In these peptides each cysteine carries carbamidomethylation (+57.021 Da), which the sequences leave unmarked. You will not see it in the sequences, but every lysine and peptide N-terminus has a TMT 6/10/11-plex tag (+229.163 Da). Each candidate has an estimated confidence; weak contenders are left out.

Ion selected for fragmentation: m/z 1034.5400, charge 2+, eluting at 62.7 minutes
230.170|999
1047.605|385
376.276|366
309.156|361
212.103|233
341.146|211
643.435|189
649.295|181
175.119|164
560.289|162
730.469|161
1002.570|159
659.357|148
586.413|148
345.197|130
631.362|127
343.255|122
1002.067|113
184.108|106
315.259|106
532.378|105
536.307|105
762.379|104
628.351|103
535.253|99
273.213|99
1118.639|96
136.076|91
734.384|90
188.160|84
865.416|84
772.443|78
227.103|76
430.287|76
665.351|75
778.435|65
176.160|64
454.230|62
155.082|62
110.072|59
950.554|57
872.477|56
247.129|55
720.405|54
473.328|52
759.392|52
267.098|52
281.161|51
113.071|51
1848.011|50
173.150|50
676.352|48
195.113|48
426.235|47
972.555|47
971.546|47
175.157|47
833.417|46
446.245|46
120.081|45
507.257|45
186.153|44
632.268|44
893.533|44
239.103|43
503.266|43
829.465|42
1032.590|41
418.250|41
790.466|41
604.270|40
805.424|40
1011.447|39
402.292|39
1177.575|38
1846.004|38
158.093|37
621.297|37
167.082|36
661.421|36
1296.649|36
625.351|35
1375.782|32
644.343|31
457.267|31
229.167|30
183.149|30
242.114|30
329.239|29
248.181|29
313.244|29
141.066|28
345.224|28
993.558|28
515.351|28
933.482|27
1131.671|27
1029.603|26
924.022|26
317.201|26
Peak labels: y1 +K at 376.276, y2 +C at 536.307, y3 +E at 665.351, y4 +L at 778.435, y9 at 1296.649, b1 +D at 345.197, b2 +T at 446.245, b3 +G at 503.266, b4 +G at 560.289, b5 +V at 659.357, b6 +L at 772.443, b7 +G at 829.465, b10 +TSC at 1177.575, a1 at 317.201, a2 at 418.250, a5 at 631.362, intact tag at 230.170
Interpretation: DTGGVLGTSCILECK 90%
Molecular formula: C81[13C]8H152N20[15N]2O29S2; Theoretical neutral mass: 2067.0746 Da; Mass error: -4.4 ppm; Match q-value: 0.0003; Order not shown by the fragments: T8-C10
Likely also present: LSM[Oxidation]DMLVLEEEKR (2+, m/z 1034.07): y1 at 175.119, b2 at 430.287, y2 at 532.378, y3 at 661.421, y4 at 790.466, y6 at 1032.590, y9 at 1375.782

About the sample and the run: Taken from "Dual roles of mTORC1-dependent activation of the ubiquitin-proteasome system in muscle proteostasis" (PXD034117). Taxonomy: Mus musculus. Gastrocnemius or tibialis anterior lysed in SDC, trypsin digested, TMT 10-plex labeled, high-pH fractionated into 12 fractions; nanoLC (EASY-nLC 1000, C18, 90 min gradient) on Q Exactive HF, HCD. Conditions of this sample: material: skeletal muscle. Digest: trypsin. For these measurements the instrument was Q Exactive HF.